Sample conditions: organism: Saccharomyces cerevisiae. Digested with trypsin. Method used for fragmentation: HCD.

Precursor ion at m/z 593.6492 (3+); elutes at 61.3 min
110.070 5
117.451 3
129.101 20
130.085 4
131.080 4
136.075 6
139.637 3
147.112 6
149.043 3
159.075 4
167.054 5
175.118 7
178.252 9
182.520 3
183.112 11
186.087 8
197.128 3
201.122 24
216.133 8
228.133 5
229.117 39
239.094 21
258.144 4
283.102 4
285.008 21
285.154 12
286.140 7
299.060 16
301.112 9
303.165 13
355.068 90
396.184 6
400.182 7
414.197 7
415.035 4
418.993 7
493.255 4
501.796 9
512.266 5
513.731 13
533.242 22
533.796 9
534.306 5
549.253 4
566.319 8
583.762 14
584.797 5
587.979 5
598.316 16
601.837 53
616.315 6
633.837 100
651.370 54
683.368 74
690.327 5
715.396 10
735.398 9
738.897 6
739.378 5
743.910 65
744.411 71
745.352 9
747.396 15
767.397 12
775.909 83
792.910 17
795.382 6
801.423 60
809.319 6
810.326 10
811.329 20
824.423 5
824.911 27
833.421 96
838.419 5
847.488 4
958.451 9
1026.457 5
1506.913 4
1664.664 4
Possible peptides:
1) IN(deam)GQVAERPQHLIM(ox)R, firm, 98%
Monoisotopic mass: 1777.9257 Da
Intensity explained: 66%
Bonds covered: 9 of 14
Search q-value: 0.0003
Precursor neutral mass: 1777.926 Da
Fragment annotation: y1 at 175.118 | y8++ at 533.796 | y9++ at 598.316 | y10++ at 633.837 | y11++ at 683.368 | y12++ at 747.396 | y13++ at 775.909 | y14++ at 833.421 | b2 at 229.117 | b3 at 286.140 | b4 at 414.197 | b11++ at 616.315 | y8-CH4SO++ at 501.796 | y9-CH4SO++ at 566.319 | y10-CH4SO++ at 601.837 | y11-CH4SO++ at 651.370 | y12-CH4SO++ at 715.396 | y13-CH4SO++ at 743.910 | y13-NH3++ at 767.397 | y14-CH4SO++ at 801.423 | y14-H2O++ at 824.423 | y14-NH3++ at 824.911 | b4-H2O at 396.184 | a2 at 201.122 | a3 at 258.144 | int. GQ at 186.087 | int. QV at 228.133 | int. GQV at 285.154 | int. N(deam)GQ at 301.112 | int. N(deam)GQV at 400.182 | imm(H) at 110.070 | y13-CH4SO++ M+1 at 744.411